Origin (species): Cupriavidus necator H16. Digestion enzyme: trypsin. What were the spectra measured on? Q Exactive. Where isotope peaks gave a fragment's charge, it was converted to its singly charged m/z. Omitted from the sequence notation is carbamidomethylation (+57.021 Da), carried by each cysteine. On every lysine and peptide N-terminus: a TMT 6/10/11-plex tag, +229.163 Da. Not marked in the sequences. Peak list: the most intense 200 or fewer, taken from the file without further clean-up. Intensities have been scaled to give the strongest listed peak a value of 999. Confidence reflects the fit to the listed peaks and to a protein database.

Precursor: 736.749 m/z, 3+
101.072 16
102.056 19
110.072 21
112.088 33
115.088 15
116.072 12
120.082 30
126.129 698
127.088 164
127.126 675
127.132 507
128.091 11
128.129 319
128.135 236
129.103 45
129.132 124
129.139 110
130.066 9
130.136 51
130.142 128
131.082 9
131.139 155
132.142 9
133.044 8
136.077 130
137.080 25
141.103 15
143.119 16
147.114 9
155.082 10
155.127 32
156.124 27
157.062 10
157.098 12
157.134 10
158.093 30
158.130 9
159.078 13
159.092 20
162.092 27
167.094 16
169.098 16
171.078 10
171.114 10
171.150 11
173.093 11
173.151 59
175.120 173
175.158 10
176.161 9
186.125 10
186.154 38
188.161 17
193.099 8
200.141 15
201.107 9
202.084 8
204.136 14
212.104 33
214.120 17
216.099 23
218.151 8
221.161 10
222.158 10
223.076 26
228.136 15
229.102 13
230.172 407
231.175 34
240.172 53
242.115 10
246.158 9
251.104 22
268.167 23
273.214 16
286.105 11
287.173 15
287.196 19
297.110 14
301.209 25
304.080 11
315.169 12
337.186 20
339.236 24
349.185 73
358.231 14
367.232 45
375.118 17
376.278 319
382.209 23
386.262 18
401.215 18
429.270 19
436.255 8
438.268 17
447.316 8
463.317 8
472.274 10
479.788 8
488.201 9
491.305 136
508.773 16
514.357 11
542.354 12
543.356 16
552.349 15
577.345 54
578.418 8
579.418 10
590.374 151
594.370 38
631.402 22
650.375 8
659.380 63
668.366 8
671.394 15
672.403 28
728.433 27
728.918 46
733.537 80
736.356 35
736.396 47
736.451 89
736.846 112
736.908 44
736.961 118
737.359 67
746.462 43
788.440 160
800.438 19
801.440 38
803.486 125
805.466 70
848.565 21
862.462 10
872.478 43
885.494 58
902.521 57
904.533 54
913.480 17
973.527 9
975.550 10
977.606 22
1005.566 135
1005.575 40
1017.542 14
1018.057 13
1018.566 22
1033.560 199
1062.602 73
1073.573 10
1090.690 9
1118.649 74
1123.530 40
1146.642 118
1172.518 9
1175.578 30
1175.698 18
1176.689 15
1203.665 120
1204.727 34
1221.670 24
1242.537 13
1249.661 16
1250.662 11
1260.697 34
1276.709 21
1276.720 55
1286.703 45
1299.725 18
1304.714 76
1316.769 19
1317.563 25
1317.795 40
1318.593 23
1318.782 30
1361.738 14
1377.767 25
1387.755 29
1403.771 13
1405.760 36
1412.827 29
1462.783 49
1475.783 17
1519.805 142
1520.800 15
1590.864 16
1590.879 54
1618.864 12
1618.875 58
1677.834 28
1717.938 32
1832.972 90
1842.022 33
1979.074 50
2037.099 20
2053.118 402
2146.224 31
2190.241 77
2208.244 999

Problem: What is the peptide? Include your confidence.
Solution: HARPNPMLGTTGGVVDK, probability 0.99

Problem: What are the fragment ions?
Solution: 110.072 (imm H); 112.088 (imm R-NH3); 126.129 (reporter ion); 127.126 (reporter ion); 127.132 (reporter ion); 128.129 (reporter ion); 128.135 (reporter ion); 129.132 (reporter ion); 129.139 (reporter ion); 130.136 (reporter ion); 130.142 (reporter ion); 131.139 (reporter ion); 132.142 (reporter ion M+1); 214.120 (internal GGV); 216.099 (internal TGG); 230.172 (cleaved tag); 231.175 (cleaved tag M+1); 246.158 (y2++); 315.169 (internal TGGV); 339.236 (a1); 367.232 (b1); 376.278 (y1); 438.268 (b2); 491.305 (y2); 508.773 (b7-NH3++); 577.345 (b3-NH3); 590.374 (y3); 594.370 (b3); 746.462 (y5); 788.440 (b5-NH3); 803.486 (y6); 805.466 (b5); 885.494 (b6-NH3); 902.521 (b6); 904.533 (y7); 1005.566 (a7); 1005.575 (y8); 1033.560 (b7); 1062.602 (y9); 1118.649 (a8); 1146.642 (b8); 1175.698 (y10); 1203.665 (b9); 1276.720 (a10); 1286.703 (b10-H2O); 1304.714 (b10); 1377.767 (a11); 1387.755 (b11-H2O); 1403.771 (y12); 1405.760 (b11); 1462.783 (b12); 1519.805 (b13); 1520.800 (b13 M+1); 1590.879 (a14); 1618.875 (b14); 1717.938 (b15); 1832.972 (b16); 1842.022 (y16); 2208.244 (p)

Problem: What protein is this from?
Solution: Large ribosomal subunit protein uL24 (rplX, Q0K630), residues 43 to 59.

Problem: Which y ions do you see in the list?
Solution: y1, y2, y3, y5, y6, y7, y8, y9, y10, y12 and y16.

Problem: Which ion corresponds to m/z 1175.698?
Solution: You are looking at y10 at m/z 1175.698, which corresponds to the last 10 residues (LGTTGGVVDK), charge 1+.